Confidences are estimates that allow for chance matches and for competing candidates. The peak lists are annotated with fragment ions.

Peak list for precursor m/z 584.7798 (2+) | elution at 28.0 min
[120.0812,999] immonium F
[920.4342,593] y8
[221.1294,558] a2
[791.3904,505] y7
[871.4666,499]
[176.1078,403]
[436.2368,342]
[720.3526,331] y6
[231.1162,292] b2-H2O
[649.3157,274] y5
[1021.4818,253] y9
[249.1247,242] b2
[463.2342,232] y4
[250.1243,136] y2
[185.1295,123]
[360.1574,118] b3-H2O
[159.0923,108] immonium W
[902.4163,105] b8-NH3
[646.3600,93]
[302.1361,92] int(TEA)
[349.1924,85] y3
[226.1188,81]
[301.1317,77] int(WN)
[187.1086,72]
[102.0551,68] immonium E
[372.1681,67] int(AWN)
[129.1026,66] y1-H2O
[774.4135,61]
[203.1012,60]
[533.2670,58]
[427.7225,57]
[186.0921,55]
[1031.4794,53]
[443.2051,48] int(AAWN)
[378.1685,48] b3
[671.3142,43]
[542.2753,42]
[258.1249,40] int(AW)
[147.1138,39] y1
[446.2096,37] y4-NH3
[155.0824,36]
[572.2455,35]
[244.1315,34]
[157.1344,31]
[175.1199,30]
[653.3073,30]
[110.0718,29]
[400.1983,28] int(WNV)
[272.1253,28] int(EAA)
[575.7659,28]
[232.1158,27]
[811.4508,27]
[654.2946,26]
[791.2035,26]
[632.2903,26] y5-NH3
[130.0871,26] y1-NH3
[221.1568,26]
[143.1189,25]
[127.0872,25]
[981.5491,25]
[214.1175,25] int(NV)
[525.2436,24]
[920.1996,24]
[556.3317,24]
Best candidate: FTEAAWNVCK (99%)
Formula: C53H77N13O15S
Theoretical neutral mass: 1167.5383 Da
From protein: Dissimilatory sulfite reductase beta subunit (SAMN02745219_00873, A0A1M6DA33)
Precursor neutral mass: 1167.545 Da
Residues whose order the peaks leave open: none

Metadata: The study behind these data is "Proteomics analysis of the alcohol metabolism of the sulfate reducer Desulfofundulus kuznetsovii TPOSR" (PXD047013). Sample origin: Desulfofundulus sp. TPOSR. Proteins were proteolysed with trypsin. Recorded with HCD fragmentation (instrument: Orbitrap Exploris 480).